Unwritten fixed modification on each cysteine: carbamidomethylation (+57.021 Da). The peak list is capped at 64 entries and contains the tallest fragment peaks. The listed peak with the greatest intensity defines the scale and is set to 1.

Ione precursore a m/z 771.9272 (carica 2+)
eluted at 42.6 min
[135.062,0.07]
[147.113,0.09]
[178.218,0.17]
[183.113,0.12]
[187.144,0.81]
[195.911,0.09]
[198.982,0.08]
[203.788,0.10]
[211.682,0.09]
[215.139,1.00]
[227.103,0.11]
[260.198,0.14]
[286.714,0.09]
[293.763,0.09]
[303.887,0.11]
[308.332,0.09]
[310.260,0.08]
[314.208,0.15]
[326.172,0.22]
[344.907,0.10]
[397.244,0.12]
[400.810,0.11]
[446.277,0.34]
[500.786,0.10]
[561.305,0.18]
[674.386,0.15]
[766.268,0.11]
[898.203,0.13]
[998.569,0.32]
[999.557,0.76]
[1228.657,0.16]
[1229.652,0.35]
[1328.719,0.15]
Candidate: TLVTEPEVIN[+0.9840]WIK (prob. 99%)
Mods: deamidation on N10; Elemental formula: C72H115N15O22; Error: +3.7 ppm; Intensity explained: 67%; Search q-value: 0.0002; Source protein: Glutathione peroxidase (Fjoh_2944, A5FFP8); Residues: 182-194; Observed mass: 1541.840 Da; Residues whose order the peaks leave open: T1-L2, T4-E5, P6-V8
Explained peaks: 147.113: y1, 260.198: y2, 446.277: y3, 561.305: y4, 674.386: y5, 999.557: y8, 1229.652: y10, 1328.719: y11, 215.139: b2, 314.208: b3, 397.244: b4-H2O, 187.144: a2, 227.103: internal EP, 326.172: internal PEV

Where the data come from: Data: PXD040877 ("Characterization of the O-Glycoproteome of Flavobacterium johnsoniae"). The sample analysed here came from Flavobacterium johnsoniae UW101. Conditions of this sample: strain: UW101; extract: SDS-PAGE gel bands, trypsin digest. Digestion: trypsin. The measurements were made on Orbitrap Fusion Lumos.